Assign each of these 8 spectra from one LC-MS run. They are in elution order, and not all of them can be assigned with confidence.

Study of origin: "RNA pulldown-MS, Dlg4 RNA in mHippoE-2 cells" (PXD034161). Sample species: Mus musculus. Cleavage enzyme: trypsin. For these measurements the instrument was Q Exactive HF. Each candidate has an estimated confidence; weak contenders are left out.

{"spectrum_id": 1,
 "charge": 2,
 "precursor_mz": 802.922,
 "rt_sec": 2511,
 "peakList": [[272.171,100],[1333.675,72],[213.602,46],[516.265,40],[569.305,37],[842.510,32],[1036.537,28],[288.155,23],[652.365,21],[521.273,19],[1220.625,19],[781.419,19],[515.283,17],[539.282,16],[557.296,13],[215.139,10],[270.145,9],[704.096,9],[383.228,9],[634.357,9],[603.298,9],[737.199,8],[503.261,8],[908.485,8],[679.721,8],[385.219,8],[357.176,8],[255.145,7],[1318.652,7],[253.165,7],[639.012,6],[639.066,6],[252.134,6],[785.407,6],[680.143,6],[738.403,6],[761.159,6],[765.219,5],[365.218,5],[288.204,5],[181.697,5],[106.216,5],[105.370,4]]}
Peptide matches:
1. LRDGPSAPLEAPEPR (0.90)
Mods: none
Share of listed intensity explained: 41%
Protein: Mitogen-activated protein kinase 7 (Mapk7, Q9WVS8)
Measured neutral mass: 1603.829 Da
Ion assignments:
y2 272.171
y5 569.305
y8 908.485
y12 1220.625
b3 385.219
b10 1036.537
b13 1333.675
y2-NH3 255.145
b2-NH3 253.165

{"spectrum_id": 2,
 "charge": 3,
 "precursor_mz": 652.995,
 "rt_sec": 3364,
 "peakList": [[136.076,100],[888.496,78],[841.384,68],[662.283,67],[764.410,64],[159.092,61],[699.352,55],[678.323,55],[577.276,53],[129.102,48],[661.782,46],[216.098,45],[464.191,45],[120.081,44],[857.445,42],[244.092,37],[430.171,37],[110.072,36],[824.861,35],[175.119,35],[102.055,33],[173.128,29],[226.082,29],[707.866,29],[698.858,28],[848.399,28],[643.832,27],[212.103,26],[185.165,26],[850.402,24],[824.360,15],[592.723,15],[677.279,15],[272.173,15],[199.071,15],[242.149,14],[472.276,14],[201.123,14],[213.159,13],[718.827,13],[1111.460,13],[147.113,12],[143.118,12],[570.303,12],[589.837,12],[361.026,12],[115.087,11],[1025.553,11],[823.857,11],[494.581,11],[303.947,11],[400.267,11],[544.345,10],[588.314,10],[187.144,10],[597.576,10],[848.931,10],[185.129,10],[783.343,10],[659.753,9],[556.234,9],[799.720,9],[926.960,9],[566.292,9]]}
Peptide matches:
1. NEWIQFNHPYVEKPR (0.99)
Mods: none
Share of listed intensity explained: 49%
Protein: Kelch domain-containing protein 2 (Klhdc2, Q4G5Y1)
Measured neutral mass: 1955.963 Da
Ion assignments:
y1 175.119
y2 272.173
y3 400.267
y7 888.496
y8 1025.553
y9(2+) 570.303
y10(2+) 643.832
y11(2+) 707.866
y12(2+) 764.410
y13(2+) 857.445
b2 244.092
b3 430.171
y11-H2O(2+) 698.858
y11-NH3(2+) 699.352
y13-NH3(2+) 848.931
b2-H2O 226.082
a2 216.098
int IQ 242.149
immonium E 102.055
immonium H 110.072
immonium F 120.081
immonium Y 136.076
immonium W 159.092
Probable co-eluting peptide: M(+15.99)YSHPLHNDPNLETVYTLC(+57.02)ER [z=4] - y3 464.191, y4 577.276, y5 678.323, y6 841.384, b9 1111.460

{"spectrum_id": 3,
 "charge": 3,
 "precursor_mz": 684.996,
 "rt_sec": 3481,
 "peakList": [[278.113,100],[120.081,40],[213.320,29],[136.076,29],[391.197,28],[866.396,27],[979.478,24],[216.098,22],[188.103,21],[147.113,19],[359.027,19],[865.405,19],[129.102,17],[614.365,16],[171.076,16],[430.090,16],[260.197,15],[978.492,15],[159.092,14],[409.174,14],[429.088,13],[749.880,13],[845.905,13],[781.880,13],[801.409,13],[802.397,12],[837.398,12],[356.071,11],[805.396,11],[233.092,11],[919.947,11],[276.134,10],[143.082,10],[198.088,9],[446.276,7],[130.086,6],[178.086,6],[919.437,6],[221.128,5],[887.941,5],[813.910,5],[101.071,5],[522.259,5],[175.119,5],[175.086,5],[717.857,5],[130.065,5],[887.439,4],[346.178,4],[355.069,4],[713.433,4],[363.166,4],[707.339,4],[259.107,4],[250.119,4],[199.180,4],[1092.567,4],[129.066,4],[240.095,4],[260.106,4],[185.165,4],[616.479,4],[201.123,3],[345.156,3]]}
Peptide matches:
1. NTFQEEGSGM(+15.99)KDVPAWLK (0.90)
Mods: oxidation on M10
Share of listed intensity explained: 36%
Measured neutral mass: 2051.966 Da
Ion assignments:
y1 147.113
y2 260.197
y3 446.276
y5 614.365
y6 713.433
y14(2+) 781.880
y15(2+) 845.905
y16(2+) 919.437
b2 216.098
b3 363.166
y1-H2O 129.102
y1-NH3 130.086
y14-CH4SO(2+) 749.880
y15-CH4SO(2+) 813.910
y15-NH3(2+) 837.398
y16-CH4SO(2+) 887.439
b2-H2O 198.088
b3-H2O 345.156
a2 188.103
immonium Q 101.071
immonium F 120.081
immonium W 159.092
y16-CH4SO(2+) M+1 887.941
y16(2+) M+1 919.947

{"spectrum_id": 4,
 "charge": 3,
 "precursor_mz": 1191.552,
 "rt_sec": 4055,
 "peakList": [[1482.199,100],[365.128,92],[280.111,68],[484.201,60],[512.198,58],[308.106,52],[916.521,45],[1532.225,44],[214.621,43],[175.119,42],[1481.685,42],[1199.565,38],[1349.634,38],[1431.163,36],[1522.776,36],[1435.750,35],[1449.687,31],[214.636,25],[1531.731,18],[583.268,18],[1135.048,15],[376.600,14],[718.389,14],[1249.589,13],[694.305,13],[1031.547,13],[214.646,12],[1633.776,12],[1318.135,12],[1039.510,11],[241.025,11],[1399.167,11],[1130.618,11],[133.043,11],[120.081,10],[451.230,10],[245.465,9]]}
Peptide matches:
1. C(+57.02)FGFVTYSNVEEADAAM(+15.99)AASPHAVDGNTVELKR (0.90)
Mods: carbamidomethylation on C1 and oxidation on M17
Share of listed intensity explained: 77%
Protein: Heterogeneous nuclear ribonucleoprotein A0 (Hnrnpa0, Q9CX86)
Measured neutral mass: 3571.634 Da
Ion assignments:
y1 175.119
y8 916.521
y9 1031.547
y10 1130.618
y13 1435.750
y13(2+) 718.389
y14 1522.776
y22(2+) 1135.048
y23(2+) 1199.565
y26(2+) 1349.634
y27(2+) 1431.163
y28(2+) 1481.685
b2 308.106
b3 365.128
b4 512.198
y27-CH4SO(2+) 1399.167
y28-CH4SO(2+) 1449.687
b6-H2O 694.305
a1 133.043
a2 280.111
a4 484.201
immonium F 120.081
y28(2+) M+1 1482.199

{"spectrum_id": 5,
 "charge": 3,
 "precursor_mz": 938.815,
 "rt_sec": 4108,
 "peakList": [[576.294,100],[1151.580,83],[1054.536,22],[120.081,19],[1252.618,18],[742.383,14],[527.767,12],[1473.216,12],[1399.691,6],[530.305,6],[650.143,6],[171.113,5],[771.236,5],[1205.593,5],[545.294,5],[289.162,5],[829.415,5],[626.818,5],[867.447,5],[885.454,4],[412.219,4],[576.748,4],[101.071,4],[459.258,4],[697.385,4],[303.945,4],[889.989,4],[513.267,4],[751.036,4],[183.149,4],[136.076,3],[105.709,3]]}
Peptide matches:
1. VAATSTLASTSQSPLFTPPQSPDQINR (0.90)
Mods: none
Share of listed intensity explained: 84%
Protein: Rho GTPase-activating protein 21 (Arhgap21, Q6DFV3)
Measured neutral mass: 2813.423 Da
Ion assignments:
y2 289.162
y4 530.305
y6 742.383
y7 829.415
y9 1054.536
y9(2+) 527.767
y10 1151.580
y10(2+) 576.294
y11 1252.618
y11(2+) 626.818
y12 1399.691
b2 171.113
b13 1205.593
b5-H2O 412.219
b6-H2O 513.267
b8-H2O 697.385
int PLFT 459.258
immonium Q 101.071
immonium F 120.081

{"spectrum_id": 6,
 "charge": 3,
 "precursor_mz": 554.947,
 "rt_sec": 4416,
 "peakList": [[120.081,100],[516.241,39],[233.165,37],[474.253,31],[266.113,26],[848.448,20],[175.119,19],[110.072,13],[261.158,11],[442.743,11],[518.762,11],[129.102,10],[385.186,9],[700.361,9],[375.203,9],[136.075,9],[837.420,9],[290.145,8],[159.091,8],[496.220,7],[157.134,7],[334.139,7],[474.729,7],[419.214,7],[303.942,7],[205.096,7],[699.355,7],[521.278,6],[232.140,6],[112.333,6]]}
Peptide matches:
1. (-17.03)-QGPFTLAQHALPEDR (0.99)
Mods: cyclisation to pyroglutamate on the N-terminus
Share of listed intensity explained: 57%
Protein: Pseudouridylate synthase TRUB1 (Trub1, Q8C0D0)
Measured neutral mass: 1661.819 Da
Ion assignments:
y1 175.119
y2 290.145
y4 516.241
y6 700.361
y7 837.420
y7(2+) 419.214
y9(2+) 518.762
y12(2+) 699.355
b3 266.113
y8-NH3(2+) 474.729
b5-H2O 496.220
immonium H 110.072
immonium F 120.081

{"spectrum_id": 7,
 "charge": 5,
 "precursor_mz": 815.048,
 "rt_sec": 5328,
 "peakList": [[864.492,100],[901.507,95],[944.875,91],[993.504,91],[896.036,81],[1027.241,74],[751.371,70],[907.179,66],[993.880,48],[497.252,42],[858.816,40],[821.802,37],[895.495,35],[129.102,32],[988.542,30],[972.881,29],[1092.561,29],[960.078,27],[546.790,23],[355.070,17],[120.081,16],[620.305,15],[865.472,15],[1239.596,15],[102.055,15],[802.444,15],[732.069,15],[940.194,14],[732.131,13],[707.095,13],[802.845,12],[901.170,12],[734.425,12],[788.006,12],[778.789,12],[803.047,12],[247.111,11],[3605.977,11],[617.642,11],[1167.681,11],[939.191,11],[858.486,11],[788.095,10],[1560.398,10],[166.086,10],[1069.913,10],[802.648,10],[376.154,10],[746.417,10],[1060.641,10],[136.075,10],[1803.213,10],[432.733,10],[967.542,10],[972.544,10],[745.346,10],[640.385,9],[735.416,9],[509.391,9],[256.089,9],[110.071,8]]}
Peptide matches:
1. VGHLSEGAIEVM(+15.99)IQQENTSIKPILQVINIRPISTGNR (0.90)
Mods: oxidation on M12
Share of listed intensity explained: 58%
Protein: Replication protein A 70 kDa DNA-binding subunit (Rpa1, Q8VEE4)
Measured neutral mass: 4070.204 Da
Ion assignments:
y13(2+) 734.425
y16(2+) 896.036
y17(2+) 960.078
y17(3+) 640.385
y19(3+) 707.095
y21(2+) 1167.681
y21(3+) 778.789
y22(3+) 821.802
y23(3+) 864.492
y24(3+) 907.179
y25(3+) 944.875
y26(3+) 993.880
y28(3+) 1069.913
b8 751.371
b9(2+) 432.733
b10 993.504
b10(2+) 497.252
b11 1092.561
b11(2+) 546.790
b12 1239.596
b12(2+) 620.305
a2 129.102
int VM(+15.99) 247.111
int EVM(+15.99) 376.154
immonium E 102.055
immonium H 110.071

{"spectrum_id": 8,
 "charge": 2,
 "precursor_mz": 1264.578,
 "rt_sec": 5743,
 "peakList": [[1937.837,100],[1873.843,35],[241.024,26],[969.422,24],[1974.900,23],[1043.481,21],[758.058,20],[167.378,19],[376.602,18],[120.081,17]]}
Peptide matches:
1. FATGITPFEFENMAESTGM(+15.99)YLR (0.55)
Measured neutral mass: 2527.141 Da
Ion assignments:
y9 1043.481
y16 1937.837
y16(2+) 969.422
b17 1873.843
y17-CH4SO 1974.900
immonium F 120.081